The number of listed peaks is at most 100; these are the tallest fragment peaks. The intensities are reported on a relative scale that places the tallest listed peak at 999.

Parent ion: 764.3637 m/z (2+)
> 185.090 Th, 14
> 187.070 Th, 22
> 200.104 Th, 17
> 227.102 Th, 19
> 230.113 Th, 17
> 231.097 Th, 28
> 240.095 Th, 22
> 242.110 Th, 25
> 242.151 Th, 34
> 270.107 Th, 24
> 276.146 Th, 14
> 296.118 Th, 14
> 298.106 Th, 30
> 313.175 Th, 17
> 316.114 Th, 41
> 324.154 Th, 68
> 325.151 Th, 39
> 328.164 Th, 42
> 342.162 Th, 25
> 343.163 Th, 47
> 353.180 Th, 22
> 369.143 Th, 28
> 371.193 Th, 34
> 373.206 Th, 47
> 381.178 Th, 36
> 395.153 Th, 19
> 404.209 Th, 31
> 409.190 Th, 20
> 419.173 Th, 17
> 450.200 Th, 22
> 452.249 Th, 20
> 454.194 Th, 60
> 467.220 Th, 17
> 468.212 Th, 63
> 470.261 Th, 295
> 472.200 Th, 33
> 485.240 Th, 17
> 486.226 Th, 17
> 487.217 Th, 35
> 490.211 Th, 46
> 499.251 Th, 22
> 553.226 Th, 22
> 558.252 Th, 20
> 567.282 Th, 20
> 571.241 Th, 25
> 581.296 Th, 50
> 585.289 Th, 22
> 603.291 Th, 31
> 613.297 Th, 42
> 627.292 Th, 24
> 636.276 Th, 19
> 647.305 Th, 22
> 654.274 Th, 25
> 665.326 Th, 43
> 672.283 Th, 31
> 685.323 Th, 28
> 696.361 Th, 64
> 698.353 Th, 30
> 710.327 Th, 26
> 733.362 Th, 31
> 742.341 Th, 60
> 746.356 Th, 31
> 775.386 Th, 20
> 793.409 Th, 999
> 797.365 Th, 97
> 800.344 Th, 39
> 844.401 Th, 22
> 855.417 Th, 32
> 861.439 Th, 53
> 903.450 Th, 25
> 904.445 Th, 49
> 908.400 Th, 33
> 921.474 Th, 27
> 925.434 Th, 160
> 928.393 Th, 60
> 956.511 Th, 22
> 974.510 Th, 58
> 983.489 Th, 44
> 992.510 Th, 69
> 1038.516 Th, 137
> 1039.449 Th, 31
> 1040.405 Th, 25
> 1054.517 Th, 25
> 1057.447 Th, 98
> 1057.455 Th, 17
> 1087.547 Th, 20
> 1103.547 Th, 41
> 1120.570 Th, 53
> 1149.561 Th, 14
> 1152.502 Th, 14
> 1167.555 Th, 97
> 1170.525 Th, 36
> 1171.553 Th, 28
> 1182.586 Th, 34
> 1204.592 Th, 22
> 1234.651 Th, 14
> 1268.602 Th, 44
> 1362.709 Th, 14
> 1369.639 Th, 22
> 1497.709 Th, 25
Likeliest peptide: ASTTEIQSELSSM(ox)K
Est. probability: 0.99
PTMs: oxidation on M13
Molecular formula: C61H106N16O27S
Calculated mass: 1526.7134 Da
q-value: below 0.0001
Protein's organism: Sus scrofa
Residues the ladder does not order: A1-S2, S12-K14
Peak annotations: 925.434 y(8); 1038.516 y(9); 797.365 y(7); 1167.555 y(10); 468.212 y(4); 974.510 y(9)-CH4SO; 581.296 y(5); 343.163 b(4)-H2O; 490.211 b(5); 1268.602 y(11); 1103.547 y(10)-CH4SO; 381.178 y(3); 371.193 int. EIQ; 908.400 y(8)-NH3; 472.200 b(5)-H2O; 404.209 y(4)-CH4SO; 603.291 b(6); 685.323 y(12)++; 710.327 y(6); 242.110 b(3)-H2O; 450.200 y(4)-H2O; 353.180 int. EIQ-H2O; 585.289 b(6)-H2O; 1204.592 y(11)-CH4SO; 1369.639 y(12); 419.173 int. STTE; 1149.561 y(10)-H2O

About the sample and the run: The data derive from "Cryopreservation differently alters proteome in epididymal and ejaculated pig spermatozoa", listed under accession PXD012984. The sample under study is from Sus scrofa domesticus. Conditions of this sample: material: spermatozoa. Digestion protease: trypsin. The experiment used TripleTOF 5600 as its mass spectrometer.